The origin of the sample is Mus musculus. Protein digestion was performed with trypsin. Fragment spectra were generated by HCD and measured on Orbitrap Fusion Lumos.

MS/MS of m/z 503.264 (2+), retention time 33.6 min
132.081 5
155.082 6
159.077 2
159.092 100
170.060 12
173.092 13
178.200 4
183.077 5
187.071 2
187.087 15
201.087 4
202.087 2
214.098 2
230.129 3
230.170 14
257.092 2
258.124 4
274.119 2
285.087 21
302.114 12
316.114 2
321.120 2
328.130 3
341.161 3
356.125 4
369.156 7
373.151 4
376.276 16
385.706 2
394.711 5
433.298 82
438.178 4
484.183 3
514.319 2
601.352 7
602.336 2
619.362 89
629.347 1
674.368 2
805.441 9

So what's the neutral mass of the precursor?
1004.513 Da, where the mass equals 2 times (m/z − 1.00728).

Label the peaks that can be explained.
  159.077 internal-DA-CO
  159.092 immonium W
  173.092 a(2)
  183.077 b(2)-H2O
  187.071 internal-DA
  201.087 b(2)
  230.129 internal-AW-CO
  230.170 whole tag
  258.124 internal-AW
  274.119 internal-WD-CO
  302.114 internal-WD
  369.156 b(3)-H2O
  373.151 internal-AWD
  376.276 y(1)
  394.711 y(5)-NH3++
  433.298 y(2)
  484.183 b(4)-H2O
  601.352 y(4)-H2O
  602.336 y(4)-NH3
  619.362 y(4)
  805.441 y(5)

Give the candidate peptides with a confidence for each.
EAWDAGK[+229.1629] (confidence 0.95)

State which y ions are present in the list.
y1, y2, y4 and y5.

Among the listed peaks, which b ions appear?
b2.

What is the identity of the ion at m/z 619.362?
What appears at m/z 619.362 is y(4), namely the last 4 residues (DAGK), charge 1+.

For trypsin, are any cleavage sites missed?
No site was missed.